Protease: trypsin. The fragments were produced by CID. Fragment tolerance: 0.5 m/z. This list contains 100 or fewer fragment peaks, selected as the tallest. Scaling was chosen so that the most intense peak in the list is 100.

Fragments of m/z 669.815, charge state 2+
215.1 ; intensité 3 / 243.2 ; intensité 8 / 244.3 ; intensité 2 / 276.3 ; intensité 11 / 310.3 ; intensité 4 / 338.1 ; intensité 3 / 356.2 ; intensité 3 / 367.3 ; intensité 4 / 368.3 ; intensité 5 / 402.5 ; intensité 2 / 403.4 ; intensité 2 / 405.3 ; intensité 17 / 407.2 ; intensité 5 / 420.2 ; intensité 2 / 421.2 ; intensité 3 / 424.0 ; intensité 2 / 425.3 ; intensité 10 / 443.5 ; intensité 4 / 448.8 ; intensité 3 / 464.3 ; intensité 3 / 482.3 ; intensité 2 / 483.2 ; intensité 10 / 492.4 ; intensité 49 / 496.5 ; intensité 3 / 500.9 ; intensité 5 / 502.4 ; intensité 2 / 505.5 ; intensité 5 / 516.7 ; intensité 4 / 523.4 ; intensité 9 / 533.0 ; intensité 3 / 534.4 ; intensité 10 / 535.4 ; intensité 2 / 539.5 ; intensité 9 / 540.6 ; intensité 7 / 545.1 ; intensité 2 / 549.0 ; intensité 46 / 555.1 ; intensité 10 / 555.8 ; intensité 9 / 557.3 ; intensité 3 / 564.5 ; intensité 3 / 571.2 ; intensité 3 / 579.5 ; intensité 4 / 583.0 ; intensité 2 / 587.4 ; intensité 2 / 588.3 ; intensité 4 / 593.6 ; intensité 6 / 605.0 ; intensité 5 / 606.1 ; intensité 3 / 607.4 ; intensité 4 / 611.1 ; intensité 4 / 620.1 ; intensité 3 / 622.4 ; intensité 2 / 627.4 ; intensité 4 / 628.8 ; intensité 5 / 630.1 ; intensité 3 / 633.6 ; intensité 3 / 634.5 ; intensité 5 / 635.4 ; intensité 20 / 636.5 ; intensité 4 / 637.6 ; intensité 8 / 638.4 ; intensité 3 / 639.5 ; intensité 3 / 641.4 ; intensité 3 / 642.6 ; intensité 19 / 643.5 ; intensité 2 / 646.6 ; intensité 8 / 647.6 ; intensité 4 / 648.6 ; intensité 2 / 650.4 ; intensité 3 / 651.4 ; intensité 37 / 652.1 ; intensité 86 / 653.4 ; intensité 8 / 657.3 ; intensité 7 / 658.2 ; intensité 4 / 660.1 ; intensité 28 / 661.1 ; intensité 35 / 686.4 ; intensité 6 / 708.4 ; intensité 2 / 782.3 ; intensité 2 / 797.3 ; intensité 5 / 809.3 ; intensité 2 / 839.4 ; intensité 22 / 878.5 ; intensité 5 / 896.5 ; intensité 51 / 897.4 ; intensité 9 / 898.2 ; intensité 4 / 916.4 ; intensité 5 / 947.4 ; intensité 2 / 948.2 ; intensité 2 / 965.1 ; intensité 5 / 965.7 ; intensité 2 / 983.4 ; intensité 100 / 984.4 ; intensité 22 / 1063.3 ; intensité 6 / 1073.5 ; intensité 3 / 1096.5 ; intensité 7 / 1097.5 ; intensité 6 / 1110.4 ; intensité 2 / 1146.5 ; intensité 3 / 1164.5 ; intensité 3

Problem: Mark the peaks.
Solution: 276.3 (y2 +TR), 405.3 (y3 +E), 534.4 (y4 +E), 635.4 (y5 +T), 782.3 (y6 +M(+15.99)), 839.4 (y7 +G), 896.5 (y8 +G), 983.4 (y9 +S), 492.4 (y9++), 1096.5 (y10 +I), 549.0 (y10++), 243.2 (b2 +EL), 356.2 (b3 +I), 557.3 (b6 +SGG), 878.5 (y8-H2O), 425.3 (b4-H2O), 482.3 (b5-H2O), 539.5 (b6-H2O), 686.4 (b7-H2O), 916.4 (b9-H2O), 661.1 (p-H2O++), 535.4 (y4 isotope), 636.5 (y5 isotope), 897.4 (y8 isotope), 984.4 (y9 isotope), 1097.5 (y10 isotope)

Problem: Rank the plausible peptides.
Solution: ELISGGM(+15.99)TEETR
Confidence: high

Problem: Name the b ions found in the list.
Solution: b2, b3 and b6.

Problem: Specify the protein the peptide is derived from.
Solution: Dynein axonemal heavy chain 12 (A0A8W8L293), residues 1866 to 1877; it is shared, with other genes numbering 1.